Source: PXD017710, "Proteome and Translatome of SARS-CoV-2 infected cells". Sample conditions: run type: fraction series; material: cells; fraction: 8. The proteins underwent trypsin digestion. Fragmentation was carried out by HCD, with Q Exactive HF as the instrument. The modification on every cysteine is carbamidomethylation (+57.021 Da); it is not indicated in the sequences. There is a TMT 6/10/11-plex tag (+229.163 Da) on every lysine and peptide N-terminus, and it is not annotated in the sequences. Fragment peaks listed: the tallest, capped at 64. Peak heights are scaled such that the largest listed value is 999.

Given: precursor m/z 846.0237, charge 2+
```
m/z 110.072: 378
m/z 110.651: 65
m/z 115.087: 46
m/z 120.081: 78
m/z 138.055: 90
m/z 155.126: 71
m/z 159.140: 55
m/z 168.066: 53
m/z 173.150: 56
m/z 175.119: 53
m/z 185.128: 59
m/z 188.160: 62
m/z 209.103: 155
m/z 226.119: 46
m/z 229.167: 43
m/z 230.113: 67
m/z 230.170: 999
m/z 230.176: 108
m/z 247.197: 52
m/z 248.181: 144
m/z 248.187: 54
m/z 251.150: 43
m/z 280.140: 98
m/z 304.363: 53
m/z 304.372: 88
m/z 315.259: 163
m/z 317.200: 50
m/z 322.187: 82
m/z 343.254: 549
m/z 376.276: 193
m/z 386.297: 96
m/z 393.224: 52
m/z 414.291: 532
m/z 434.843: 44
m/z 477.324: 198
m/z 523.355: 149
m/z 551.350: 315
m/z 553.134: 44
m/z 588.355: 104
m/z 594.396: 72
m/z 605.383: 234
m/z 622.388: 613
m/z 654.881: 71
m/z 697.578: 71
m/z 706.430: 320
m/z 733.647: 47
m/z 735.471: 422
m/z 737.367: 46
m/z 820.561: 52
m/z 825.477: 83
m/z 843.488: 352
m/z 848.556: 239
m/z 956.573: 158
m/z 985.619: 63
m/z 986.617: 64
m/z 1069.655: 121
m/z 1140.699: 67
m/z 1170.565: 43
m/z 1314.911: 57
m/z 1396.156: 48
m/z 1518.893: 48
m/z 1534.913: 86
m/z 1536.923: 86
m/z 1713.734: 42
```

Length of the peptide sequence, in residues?
Residue count: 11.

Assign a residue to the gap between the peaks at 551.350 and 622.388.
The interval measures 71.038 and matches alanine (A), residue mass 71.037.

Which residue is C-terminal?
The residue is lysine (K).

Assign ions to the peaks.
110.072 → H immonium
185.128 → internal-AL
209.103 → internal-AH
230.113 → internal-TQ
230.170 → whole tag
251.150 → internal-LH
280.140 → internal-AHA
315.259 → a1
322.187 → internal-HAL
343.254 → b1
376.276 → y1
386.297 → a2
393.224 → internal-AHAL
414.291 → b2
477.324 → y2
523.355 → a3
551.350 → b3
588.355 → y3-NH3
594.396 → a4
605.383 → y3
622.388 → b4
706.430 → y4
735.471 → b5
820.561 → a6
825.477 → y5-H2O
843.488 → y5
848.556 → b6
956.573 → y6
985.619 → b7
986.617 → b7 iso1
1069.655 → y7
1140.699 → y8

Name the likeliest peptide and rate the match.
LAHALLHTQTK
Confidence in the match: almost certain